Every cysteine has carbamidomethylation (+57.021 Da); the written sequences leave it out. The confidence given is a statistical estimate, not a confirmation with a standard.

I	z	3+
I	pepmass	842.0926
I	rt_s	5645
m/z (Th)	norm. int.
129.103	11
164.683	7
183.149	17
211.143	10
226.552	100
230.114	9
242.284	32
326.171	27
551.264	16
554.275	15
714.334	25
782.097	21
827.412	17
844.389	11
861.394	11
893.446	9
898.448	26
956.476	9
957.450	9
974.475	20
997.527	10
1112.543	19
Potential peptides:
1. ASAAQTTTEIPIDIDVALYTN[Deamidated]STK (very likely)
Mods: deamidation on N21
Theoretical neutral mass: 2523.2592 Da
Precursor error: -1.3 ppm
Share of listed intensity explained: 49%
Backbone bonds with an ion: 9 of 23
Protein's organism: Fervidobacterium changbaicum
Precursor neutral mass: 2523.256 Da
Order taken from the database: A1-A3, A4-E9, P11-I14, T20-K24
Fragment assignments: 551.264 y5, 714.334 y6, 827.412 y7, 898.448 y8, 997.527 y9, 1112.543 y10, 230.114 b3, 861.394 b9, 974.475 b10, 129.103 y1-H2O, 956.476 b10-H2O, 957.450 b10-NH3, 326.171 int(PID)

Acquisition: This one is from Fervidobacterium changbaicum. For digestion, trypsin was used. Instrument for these spectra: Orbitrap Exploris 480.